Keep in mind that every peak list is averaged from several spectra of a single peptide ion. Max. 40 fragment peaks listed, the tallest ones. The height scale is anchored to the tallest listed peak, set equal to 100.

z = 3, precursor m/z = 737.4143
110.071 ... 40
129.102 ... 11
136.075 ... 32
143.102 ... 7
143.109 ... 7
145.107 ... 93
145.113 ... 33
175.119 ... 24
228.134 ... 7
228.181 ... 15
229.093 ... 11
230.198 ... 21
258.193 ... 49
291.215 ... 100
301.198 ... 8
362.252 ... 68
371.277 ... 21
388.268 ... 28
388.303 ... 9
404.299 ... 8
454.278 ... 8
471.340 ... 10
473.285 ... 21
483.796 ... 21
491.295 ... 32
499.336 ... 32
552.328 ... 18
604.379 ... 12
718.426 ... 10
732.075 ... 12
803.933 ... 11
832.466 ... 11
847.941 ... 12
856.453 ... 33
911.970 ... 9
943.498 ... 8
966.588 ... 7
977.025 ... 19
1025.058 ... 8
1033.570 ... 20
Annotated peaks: [(291.215, "y1"), (362.252, "y2"), (491.295, "y3"), (604.379, "y4"), (718.426, "y5"), (832.466, "y6"), (856.453, "y13^2"), (977.025, "y15^2"), (258.193, "b1"), (371.277, "b2"), (499.336, "b3"), (966.588, "b7"), (483.796, "b7^2"), (552.328, "b8^2"), (803.933, "b12^2"), (473.285, "y3-H2O"), (943.498, "y7-NH3"), (847.941, "y13-NH3^2"), (911.970, "y14-NH3^2"), (230.198, "a1"), (471.340, "a3"), (228.134, "internal NI"), (229.093, "internal NN"), (110.071, "imm(H)"), (145.107, "cleaved tag")]
Candidates, best first:
- (+144.10)-LLQPVRDHFQNNIEAK(+144.10), 99%
Share of listed intensity explained: 74%
Backbone bonds with an ion: 11 of 15
Residues the ladder does not order: P4-D7, F9-Q10

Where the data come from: Species sampled: Plasmodium falciparum. Fragmentation = HCD.